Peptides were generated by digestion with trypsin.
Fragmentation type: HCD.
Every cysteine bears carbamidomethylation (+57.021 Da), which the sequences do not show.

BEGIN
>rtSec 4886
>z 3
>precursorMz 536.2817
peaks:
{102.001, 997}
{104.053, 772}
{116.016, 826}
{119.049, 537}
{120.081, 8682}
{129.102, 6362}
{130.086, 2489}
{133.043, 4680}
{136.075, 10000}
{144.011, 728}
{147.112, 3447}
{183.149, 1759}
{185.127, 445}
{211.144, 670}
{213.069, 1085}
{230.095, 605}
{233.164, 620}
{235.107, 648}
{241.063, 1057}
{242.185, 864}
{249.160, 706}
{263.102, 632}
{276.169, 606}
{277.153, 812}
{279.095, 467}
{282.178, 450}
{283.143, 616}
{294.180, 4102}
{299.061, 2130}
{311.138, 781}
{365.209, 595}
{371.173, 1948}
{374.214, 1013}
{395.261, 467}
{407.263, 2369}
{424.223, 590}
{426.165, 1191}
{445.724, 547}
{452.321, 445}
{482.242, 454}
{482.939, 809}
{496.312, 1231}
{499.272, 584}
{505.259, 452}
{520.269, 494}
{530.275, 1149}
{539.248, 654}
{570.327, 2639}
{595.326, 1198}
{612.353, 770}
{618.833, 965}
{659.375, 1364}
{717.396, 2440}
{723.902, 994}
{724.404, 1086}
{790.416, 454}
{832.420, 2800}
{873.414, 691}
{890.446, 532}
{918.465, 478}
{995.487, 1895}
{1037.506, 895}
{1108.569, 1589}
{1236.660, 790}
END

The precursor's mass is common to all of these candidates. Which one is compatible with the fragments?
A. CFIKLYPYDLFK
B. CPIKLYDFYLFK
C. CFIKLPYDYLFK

CPIKLYDFYLFK (B).

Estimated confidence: very high, 99%
Annotation: {"120.081": "immonium F", "129.102": "y1-H2O", "130.086": "y1-NH3", "133.043": "a1", "136.075": "immonium Y", "147.112": "y1", "183.149": "PI-CO internal", "211.144": "PI internal", "230.095": "a2", "235.107": "DF-CO internal", "242.185": "IK internal", "263.102": "DF internal", "276.169": "y2-H2O", "277.153": "y2-NH3", "279.095": "YD internal", "283.143": "FY-CO internal", "294.180": "y2", "311.138": "FY internal", "371.173": "b3", "407.263": "y3", "424.223": "FYL internal", "426.165": "YDF internal", "445.724": "b7²⁺", "452.321": "PIKL internal", "482.242": "b4-NH3", "482.939": "y11³⁺", "499.272": "b4", "530.275": "precursor-H2O³⁺", "539.248": "LYDF internal", "570.327": "y4", "595.326": "b5-NH3", "612.353": "b5", "618.833": "y9²⁺", "717.396": "y5", "723.902": "y11²⁺", "724.404": "y11²⁺ iso1", "832.420": "y6", "873.414": "b7-NH3", "890.446": "b7", "995.487": "y7", "1037.506": "b8", "1108.569": "y8", "1236.660": "y9"}